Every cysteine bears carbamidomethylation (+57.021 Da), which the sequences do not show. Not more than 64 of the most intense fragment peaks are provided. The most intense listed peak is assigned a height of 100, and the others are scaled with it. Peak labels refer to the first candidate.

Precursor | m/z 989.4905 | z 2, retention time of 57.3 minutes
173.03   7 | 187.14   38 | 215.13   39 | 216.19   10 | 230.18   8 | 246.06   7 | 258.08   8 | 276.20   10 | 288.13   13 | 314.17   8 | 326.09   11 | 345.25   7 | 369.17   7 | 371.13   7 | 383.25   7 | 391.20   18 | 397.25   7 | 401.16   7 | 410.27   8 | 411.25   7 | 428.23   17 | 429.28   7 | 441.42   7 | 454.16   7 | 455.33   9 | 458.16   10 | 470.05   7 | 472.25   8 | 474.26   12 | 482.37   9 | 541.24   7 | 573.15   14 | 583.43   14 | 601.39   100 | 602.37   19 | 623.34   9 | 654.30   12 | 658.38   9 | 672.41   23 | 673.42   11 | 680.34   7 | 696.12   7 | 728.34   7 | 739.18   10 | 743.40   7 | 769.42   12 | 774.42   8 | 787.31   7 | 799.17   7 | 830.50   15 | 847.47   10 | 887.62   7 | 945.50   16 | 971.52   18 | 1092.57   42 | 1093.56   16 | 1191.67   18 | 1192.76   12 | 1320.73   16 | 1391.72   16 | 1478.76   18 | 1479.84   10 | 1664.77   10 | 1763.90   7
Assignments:
276.20,y(2)+ +EK
391.20,y(3)+ +D
601.39,y(5)+ +PI
672.41,y(6)+ +A
743.40,y(7)+ +A
830.50,y(8)+ +S
945.50,y(9)+ +D
1092.57,y(10)+ +F
1191.67,y(11)+ +V
1320.73,y(12)+ +E
1391.72,y(13)+ +A
1478.76,y(14)+ +S
1664.77,y(16)+ +DA
1763.90,y(17)+ +V
215.13,b(2)+ +TL
314.17,b(3)+ +V
429.28,b(4)+ +D
658.38,b(7)+ +ASA
787.31,b(8)+ +E
258.08,y(2)-H2O+
583.43,y(5)-H2O+
654.30,y(6)-H2O+
482.37,b(5)-H2O+
769.42,b(8)-H2O+
187.14,a(2)+
401.16,a(4)+
472.25,a(5)+
602.37,y(5)+ isotope
673.42,y(6)+ isotope
1093.56,y(10)+ isotope
1192.76,y(11)+ isotope
1479.84,y(14)+ isotope
Matches:
  TLVDASAEVFDSAAPIDEK (99%)
Modified residues: none
Monoisotopic mass: 1976.9579 Da
Precursor mass error: +4.3 ppm
Backbone bonds with an ion: 15 of 18
Neutral mass: 1976.966 Da
Order taken from the database: T1-L2, P15-I16, E18-K19

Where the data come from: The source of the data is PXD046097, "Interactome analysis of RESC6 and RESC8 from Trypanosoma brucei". In terms of species, the sample is from Trypanosoma brucei. Biotin labelling (100 µM, 20 min), mitochondrial isolation, streptavidin bead pulldown, SDS-aided on-bead precipitation and trypsin digestion; nano-LC on a 65 cm CSH C18 column, Orbitrap Fusion Lumos, DDA with HCD and ion trap MS2. Recorded for this sample: strain: procyclic form 29-13; material: mitochondrial extract; extract: streptavidin pulldown of biotinylated proteins; genotype: RESC8-TurboID, RESC14 RNAi. Protease for the digest: trypsin. MS instrument: Orbitrap Fusion Lumos | fragmentation: HCD. Fragment masses are of low resolution, good to about 0.5 m/z.